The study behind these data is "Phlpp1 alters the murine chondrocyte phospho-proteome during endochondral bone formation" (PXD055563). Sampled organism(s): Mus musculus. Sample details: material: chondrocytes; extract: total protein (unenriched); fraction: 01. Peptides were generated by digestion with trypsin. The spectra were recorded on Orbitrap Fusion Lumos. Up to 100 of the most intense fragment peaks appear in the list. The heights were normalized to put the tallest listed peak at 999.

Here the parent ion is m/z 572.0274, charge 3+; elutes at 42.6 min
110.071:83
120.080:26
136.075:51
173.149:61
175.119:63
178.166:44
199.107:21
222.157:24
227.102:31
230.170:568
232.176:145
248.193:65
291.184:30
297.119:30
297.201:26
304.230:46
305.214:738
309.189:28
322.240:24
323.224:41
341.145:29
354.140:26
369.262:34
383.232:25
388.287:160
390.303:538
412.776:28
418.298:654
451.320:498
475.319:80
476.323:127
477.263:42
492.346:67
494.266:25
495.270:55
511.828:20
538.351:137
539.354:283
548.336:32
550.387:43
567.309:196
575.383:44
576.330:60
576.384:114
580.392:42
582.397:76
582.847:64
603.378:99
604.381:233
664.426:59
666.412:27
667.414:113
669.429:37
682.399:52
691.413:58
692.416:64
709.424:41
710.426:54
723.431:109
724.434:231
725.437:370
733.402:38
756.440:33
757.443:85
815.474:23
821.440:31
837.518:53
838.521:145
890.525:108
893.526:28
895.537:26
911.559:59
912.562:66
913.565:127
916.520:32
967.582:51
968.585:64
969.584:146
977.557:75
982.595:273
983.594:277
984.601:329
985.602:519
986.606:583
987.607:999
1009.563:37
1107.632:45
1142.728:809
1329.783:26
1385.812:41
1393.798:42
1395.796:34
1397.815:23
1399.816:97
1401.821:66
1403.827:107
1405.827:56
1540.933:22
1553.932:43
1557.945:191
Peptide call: (tmtpro)-K(tmtpro)SPENVK(tmtpro)
Conf.: fairly confident, 90%
Molecular formula: C58[13C]21H135N13[15N]6O21; Error: -0.2 ppm; Share of listed intensity explained: 13%; Cleavages seen: 5 of 6; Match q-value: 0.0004; Species: Mus musculus; Observed mass: 1713.060 Da; Stretches of unproven order: P3-E4
Fragment ions: 305.214 whole tag, 451.320 y1, 890.525 y5, 977.557 y6, 582.847 b5++, 664.426 y3, 550.387 y2, 369.262 b1++, 412.776 b2++